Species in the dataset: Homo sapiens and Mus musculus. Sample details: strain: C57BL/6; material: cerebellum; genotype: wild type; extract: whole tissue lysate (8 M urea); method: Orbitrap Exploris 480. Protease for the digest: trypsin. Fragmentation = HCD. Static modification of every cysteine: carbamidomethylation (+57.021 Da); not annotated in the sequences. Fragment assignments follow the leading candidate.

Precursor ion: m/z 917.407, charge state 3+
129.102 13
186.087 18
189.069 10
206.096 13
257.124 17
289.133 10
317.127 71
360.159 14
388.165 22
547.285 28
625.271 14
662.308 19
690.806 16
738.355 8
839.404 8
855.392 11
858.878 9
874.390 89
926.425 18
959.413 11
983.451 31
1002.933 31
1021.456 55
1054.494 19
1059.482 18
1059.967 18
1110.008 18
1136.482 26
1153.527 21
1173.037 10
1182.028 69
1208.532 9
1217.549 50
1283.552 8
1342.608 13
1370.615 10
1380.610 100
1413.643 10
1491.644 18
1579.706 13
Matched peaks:
y5+: 547.285
y6+ +D: 662.308
y8+ +PD: 874.390
y9+ +F: 1021.456
y10+ +D: 1136.482
y11+ +F: 1283.552
y12+ +P: 1380.610
y12++: 690.806
y14+ +AQ: 1579.706
y15++ +H: 858.878
y17++ +NS: 959.413
y18++ +S: 1002.933
y19++ +I: 1059.482
y20++ +T: 1110.008
y21++ +S: 1153.527
y22++ +G: 1182.028
y23++ +A: 1217.549
b2+ +MG: 189.069
b3+ +Q: 317.127
b4+ +A: 388.165
b14+: 1370.615
y1-H2O+: 129.102
y13-NH3+: 1491.644
y22-H2O++: 1173.037
y23-H2O++: 1208.532
a3+: 289.133
a14+: 1342.608
int GQ: 186.087
int GQA: 257.124
Best candidate: MGQAGSTISNSHAQPFDFPDDSQNAK
Confidence in the match: secure
Modified residues: none | Calculated monoisotopic mass: 2749.2038 Da | Matched intensity: 83% | Backbone bonds with an ion: 17 of 25 | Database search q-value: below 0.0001 | Source protein: Gap junction alpha-1 protein (Gja1, P23242) | Organism: Mus musculus | Residues whose order the peaks leave open: M1-G2, N10-S11, A13-Q14, P19-D20, S22-K26